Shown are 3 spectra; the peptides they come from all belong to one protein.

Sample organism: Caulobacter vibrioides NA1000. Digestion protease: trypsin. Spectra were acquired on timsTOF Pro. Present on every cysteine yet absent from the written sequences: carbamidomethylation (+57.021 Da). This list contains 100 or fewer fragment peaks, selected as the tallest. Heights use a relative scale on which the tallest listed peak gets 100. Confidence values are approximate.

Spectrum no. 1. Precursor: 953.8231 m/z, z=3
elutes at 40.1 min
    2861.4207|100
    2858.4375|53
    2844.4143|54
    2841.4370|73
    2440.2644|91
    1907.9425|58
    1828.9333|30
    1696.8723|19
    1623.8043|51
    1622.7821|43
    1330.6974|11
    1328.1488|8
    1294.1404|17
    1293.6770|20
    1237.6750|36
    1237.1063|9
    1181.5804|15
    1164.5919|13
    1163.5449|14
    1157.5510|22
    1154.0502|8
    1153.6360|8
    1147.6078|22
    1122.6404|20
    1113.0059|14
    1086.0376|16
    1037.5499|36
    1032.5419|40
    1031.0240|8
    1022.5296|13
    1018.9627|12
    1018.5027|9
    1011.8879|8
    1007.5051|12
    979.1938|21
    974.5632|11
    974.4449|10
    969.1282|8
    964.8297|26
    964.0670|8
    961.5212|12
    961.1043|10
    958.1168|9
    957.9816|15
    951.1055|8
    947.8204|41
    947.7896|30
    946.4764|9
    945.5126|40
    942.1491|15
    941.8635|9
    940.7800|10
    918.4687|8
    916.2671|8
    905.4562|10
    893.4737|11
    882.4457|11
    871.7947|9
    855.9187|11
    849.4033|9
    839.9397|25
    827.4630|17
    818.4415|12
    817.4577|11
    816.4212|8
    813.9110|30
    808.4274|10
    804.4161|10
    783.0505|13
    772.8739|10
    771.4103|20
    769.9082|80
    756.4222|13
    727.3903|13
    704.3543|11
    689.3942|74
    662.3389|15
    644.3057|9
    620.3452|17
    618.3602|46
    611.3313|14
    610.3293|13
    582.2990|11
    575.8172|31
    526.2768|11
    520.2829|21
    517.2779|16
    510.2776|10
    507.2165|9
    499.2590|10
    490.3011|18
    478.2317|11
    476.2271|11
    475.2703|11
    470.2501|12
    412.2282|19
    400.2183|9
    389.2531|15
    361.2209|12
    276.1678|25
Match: VMTRPQLPNLSPGFSAMSQQAQTLTR
Assignment confidence: very strong, 99%
Ions assigned:
276.1678  y2
389.2531  y3
400.2183  y7-18(2+)
470.2501  b4-18
490.3011  y4
510.2776  b9-18(2+)
575.8172  b10(2+)
582.2990  y10(2+)
610.3293  b11-18(2+)
618.3602  y5
689.3942  y6
769.9082  b14(2+)
804.4161  b15-18(2+)
817.4577  y7
839.9397  b16-18(2+)
905.4562  b17-18(2+)
945.5126  y8
947.8204  precursor-18(3+)
957.9816  b18(2+)
1032.5419  y9
1037.5499  b9
1086.0376  b20(2+)
1237.6750  b11
1622.7821  y15
1696.8723  b16

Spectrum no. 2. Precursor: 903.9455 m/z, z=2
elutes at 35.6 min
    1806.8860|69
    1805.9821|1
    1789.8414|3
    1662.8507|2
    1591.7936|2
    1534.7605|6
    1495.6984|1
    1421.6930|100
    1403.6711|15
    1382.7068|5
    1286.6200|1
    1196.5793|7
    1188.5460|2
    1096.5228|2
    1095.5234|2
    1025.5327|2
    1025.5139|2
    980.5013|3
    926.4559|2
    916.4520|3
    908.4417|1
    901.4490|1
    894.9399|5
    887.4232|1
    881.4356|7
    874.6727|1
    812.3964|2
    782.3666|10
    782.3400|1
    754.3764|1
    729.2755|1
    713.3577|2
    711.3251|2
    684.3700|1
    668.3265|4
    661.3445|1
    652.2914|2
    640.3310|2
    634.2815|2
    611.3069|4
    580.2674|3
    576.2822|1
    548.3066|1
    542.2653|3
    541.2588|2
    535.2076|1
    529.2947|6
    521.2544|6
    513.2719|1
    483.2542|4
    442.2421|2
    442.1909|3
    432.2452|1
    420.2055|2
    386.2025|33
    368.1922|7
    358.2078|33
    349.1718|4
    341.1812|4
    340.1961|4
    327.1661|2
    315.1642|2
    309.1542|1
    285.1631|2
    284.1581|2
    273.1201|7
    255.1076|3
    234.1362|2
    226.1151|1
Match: SGAGLPQTDVVNFTADSK
Assignment confidence: very strong, 99%
Ions assigned:
255.1076  b4-18
273.1201  b4
309.1542  int(PQT-18)
327.1661  int(PQT)
349.1718  y3
358.2078  a5
368.1922  b5-18
386.2025  b5
420.2055  y4
442.1909  int(PQTD)
483.2542  b6
521.2544  y5
541.2588  int(PQTDV)
611.3069  b7
640.3310  int(PQTDVV)
668.3265  y6
782.3666  y7
881.4356  y8
894.9399  precursor-18(2+)
908.4417  b10-18
926.4559  b10
980.5013  y9
1025.5327  b11
1095.5234  y10
1096.5228  y10 isotope
1196.5793  y11
1286.6200  b13
1403.6711  y13-18
1421.6930  y13
1534.7605  y14
1591.7936  y15
1662.8507  y16
1806.8860  precursor

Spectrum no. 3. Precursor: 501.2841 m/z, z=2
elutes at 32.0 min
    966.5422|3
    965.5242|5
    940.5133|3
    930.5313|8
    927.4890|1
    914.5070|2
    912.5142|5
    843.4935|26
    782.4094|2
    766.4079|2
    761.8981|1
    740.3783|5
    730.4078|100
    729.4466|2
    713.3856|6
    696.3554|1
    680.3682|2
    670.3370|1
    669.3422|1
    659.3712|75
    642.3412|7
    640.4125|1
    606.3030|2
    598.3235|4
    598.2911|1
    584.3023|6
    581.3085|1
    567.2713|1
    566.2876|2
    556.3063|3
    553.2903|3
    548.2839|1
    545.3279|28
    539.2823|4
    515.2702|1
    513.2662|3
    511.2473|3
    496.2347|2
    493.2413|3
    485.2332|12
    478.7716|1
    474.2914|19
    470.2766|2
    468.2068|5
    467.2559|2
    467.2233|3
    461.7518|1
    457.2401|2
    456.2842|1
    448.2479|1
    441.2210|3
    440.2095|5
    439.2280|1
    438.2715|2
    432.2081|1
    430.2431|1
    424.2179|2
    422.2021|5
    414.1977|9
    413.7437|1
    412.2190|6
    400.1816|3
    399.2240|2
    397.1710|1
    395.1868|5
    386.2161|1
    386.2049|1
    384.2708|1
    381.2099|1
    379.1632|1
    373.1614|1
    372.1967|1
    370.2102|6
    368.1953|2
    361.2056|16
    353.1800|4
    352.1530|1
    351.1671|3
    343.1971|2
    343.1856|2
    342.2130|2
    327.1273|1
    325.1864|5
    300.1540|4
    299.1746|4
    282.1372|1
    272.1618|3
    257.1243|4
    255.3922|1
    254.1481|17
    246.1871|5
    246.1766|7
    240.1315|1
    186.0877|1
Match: ASLANALDVK
Assignment confidence: very strong, 99%
Ions assigned:
186.0877  int(AN)
254.1481  b3-18
257.1243  int(ANA)
272.1618  b3
300.1540  int(ALD)
325.1864  b4-18
343.1971  b4
361.2056  y3
370.2102  int(LANA)
386.2049  int(SLAN)
399.2240  int(ALDV)
414.1977  int(NALD)
439.2280  b5-18
440.2095  b5-17
456.2842  y4-18
457.2401  b5
474.2914  y4
511.2473  b6-17
545.3279  y5
642.3412  y6-17
659.3712  y6
713.3856  y7-17
730.4078  y7
843.4935  y8
912.5142  y9-18
930.5313  y9

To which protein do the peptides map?
TonB-dependent receptor (CCNA_00451, A0A0H3C3S0).

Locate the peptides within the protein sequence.
ASLANALDVK (54-63), SGAGLPQTDVVNFTADSK (374-391), VMTRPQLPNLSPGFSAMSQQAQTLTR (737-762).

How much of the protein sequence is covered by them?
Coverage = 54/1013 residues = 5%.